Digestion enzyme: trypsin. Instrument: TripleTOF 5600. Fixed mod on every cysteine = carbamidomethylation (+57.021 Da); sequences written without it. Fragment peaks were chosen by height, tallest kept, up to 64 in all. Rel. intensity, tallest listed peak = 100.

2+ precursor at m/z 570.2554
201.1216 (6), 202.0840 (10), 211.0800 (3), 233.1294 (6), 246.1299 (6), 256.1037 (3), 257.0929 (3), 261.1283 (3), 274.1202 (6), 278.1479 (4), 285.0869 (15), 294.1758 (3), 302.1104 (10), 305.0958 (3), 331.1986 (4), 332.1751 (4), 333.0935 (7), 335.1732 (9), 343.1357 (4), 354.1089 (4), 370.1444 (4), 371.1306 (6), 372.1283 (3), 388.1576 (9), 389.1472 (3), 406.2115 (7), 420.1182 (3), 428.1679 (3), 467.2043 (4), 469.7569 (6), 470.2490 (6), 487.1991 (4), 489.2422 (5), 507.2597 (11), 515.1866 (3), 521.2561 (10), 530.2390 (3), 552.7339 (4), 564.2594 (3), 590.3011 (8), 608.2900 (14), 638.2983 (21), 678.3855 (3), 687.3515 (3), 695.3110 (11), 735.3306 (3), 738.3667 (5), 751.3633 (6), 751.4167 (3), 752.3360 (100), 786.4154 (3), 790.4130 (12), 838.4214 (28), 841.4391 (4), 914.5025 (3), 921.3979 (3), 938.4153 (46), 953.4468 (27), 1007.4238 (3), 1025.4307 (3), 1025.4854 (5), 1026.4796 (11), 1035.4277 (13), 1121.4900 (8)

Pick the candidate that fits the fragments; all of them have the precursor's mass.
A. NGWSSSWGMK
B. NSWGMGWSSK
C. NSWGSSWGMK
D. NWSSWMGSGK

C; NSWGSSWGMK.

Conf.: 90%
Peak labels: b2 202.0840, y2-17 261.1283, y2 278.1479, y3 335.1732, b3-18 370.1444, b3-17 371.1306, b3 388.1576, b5-17 515.1866, y4 521.2561, y5 608.2900, y6 695.3110, y7 752.3360, y8-17 921.3979, y8 938.4153, y9-18 1007.4238, y9 1025.4307